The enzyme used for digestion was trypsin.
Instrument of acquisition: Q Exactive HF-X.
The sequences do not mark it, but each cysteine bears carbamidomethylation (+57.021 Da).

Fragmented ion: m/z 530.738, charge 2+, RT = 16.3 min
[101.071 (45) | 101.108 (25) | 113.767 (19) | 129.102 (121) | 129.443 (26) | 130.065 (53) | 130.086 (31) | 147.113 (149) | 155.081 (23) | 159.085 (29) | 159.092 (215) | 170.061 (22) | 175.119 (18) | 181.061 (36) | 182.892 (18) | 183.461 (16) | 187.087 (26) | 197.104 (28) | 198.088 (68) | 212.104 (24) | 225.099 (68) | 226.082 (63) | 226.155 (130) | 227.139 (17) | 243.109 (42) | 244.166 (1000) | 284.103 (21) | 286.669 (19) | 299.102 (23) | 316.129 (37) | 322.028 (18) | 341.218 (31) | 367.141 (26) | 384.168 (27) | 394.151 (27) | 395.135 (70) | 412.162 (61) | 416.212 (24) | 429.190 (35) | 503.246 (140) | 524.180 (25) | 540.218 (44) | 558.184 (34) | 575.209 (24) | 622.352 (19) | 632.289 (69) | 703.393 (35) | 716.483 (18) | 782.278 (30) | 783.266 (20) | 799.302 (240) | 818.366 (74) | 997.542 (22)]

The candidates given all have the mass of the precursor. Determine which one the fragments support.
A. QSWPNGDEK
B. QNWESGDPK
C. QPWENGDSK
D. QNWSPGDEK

Select B (QNWESGDPK).

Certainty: 99%
Peak identities:
244.166: y2
799.302: b7-H2O
159.092: imm W
147.113: y1
503.246: y5
226.155: y2-H2O
129.102: y1-H2O
818.366: y7
632.289: y6
225.099: b2-H2O
226.082: b2-NH3
412.162: b3-NH3
101.071: a1
540.218: b4-H2O
243.109: b2
316.129: internal WE
429.190: b3
130.086: y1-NH3
101.108: imm K
416.212: y4
227.139: y2-NH3